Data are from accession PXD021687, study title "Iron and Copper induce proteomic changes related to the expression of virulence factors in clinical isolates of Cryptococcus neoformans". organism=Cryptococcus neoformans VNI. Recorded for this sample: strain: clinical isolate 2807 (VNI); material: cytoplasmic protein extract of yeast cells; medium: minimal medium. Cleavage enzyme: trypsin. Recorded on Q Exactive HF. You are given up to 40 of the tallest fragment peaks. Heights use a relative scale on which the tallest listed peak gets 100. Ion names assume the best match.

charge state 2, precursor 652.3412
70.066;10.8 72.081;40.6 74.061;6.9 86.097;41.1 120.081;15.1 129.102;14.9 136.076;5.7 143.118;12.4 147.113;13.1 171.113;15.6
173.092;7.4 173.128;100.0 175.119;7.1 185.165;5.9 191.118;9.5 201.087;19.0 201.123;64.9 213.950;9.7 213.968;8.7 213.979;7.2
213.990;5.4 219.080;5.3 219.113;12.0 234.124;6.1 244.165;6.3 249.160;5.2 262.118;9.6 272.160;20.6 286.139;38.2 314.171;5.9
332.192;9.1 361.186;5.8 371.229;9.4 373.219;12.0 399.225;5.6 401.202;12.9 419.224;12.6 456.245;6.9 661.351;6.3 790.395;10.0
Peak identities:
147.11: y1
790.40: y7
314.17: b3
401.20: b4
129.10: y1-H2O
70.07: Imm-P
74.06: Imm-T
86.10: Imm-L/I
Call: ALESLTTTPDQK
Reliability: 0.85
Competing matches: something else (prob. 0.15)
Modifications: none; Elemental formula: C55H94N14O22; Explained intensity: 19%; Bonds covered: 4 of 11; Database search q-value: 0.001; Residues the ladder does not order: A1-E3, T6-Q11